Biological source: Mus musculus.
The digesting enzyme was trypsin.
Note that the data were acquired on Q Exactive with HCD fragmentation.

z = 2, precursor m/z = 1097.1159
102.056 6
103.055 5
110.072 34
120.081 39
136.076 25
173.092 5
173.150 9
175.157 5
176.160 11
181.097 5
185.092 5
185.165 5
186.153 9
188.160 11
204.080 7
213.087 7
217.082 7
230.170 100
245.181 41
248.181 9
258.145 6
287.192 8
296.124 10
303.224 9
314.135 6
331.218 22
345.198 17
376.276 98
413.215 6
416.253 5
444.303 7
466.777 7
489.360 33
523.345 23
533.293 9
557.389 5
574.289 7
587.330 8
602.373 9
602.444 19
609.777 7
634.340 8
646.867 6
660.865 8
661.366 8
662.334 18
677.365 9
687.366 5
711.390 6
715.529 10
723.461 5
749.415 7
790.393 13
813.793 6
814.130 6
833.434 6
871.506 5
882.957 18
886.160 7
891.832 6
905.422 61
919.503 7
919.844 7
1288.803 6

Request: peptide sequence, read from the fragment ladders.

The 2+ precursor ion, m/z 1097.1159, has neutral mass 2192.217 Da.

y ladder, read from the C-terminal end, beginning with water plus a proton (19.018):
y1 376.276: +357.258 = K(+229.16)
y2 489.360: +113.084 = L/I
y3 602.444: +113.084 = L/I
y4 715.529: +113.085 = L/I
y ion 1288.803: +573.274 = a gap (residues unknown)
Delta mass, final y ion to intact peptide (MH+): 904.42 = a gap (residues unknown)

The b series goes from the N-terminus, and its starting value is a proton (1.007):
b1 331.218: +330.211 = T with the terminal +229.16
b ion 533.293: +202.075 = perhaps A + M, or D + S (order unknown)
b ion 662.334: +129.041 = E
b ion 790.393: +128.059 = Q
b ion 905.422: +115.029 = D

Putting the steps together: [+229.1629]-T{202.075}EQD{573.274}LLLK[+229.1629]. This is not a full sequence. Leu and Ile weigh the same, so both are written L.

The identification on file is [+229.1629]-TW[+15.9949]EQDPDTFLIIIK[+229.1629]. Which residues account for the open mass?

202.075 = W[+15.9949] (calculated 202.074)
573.274 = PDTFL (calculated 573.280)
The peptide's calculated mass is 2192.213 Da.

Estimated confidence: 0.90
Annotated peaks:
m/z 102.056: E immonium
m/z 120.081: F immonium
m/z 230.170: intact tag
m/z 296.124: PDT-H2O internal
m/z 303.224: a1
m/z 314.135: PDT internal
m/z 331.218: b1
m/z 376.276: y1
m/z 489.360: y2
m/z 533.293: b2
m/z 574.289: PDTFL internal
m/z 602.444: y3
m/z 634.340: a3
m/z 662.334: b3
m/z 715.529: y4
m/z 790.393: b4
m/z 905.422: b5
m/z 1288.803: y9